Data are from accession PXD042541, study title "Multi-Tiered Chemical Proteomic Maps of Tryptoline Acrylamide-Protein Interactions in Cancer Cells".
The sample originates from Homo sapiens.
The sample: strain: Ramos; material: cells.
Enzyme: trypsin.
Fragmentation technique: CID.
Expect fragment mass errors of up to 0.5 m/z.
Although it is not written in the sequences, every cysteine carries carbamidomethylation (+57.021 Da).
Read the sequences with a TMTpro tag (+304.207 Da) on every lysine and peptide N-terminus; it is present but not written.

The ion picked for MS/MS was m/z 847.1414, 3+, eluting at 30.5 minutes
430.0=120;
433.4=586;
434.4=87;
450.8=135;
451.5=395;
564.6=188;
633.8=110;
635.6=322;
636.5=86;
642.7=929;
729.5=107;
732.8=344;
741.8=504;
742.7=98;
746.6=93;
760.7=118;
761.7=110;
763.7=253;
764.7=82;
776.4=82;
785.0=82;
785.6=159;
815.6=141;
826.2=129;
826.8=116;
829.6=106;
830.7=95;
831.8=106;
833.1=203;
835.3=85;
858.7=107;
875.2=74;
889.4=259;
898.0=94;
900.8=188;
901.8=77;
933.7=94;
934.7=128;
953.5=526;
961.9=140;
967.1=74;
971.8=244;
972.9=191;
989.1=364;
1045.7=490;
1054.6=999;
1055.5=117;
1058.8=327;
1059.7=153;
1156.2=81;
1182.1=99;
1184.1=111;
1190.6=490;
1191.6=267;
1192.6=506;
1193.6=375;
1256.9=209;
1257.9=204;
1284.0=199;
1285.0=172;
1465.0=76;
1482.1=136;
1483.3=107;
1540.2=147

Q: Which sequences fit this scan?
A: QPAQELSPTPGGTAHQALK [near certain]

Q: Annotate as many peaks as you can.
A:
451.5 y1
564.6 y2
635.6 y3
763.7 y4
900.8 y5
1284.0 y10
642.7 y10++
1482.1 y12
741.8 y12++
433.4 b1
729.5 b4
858.7 b5
1058.8 b7
1256.9 b9
889.4 b15++
953.5 b16++
746.6 y4-NH3
1465.0 y12-NH3
785.0 y13++ or b13++
971.8 y6 or b6
434.4 b1 13C
636.5 y3 13C
764.7 y4 13C
901.8 y5 13C
1059.7 b7 13C
1257.9 b9 13C
1285.0 y10 13C
1483.3 y12 13C

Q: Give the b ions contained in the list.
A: b1, b4, b5, b7, b9, b15 and b16.

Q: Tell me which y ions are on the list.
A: y1, y2, y3, y4, y5, y10 and y12.

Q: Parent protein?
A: Centrosomal protein of 131 kDa (CEP131, Q9UPN4), residues 375 to 393.

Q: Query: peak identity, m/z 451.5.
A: m/z 451.5 is identified as y1, representing the last residue (K), charge 1+.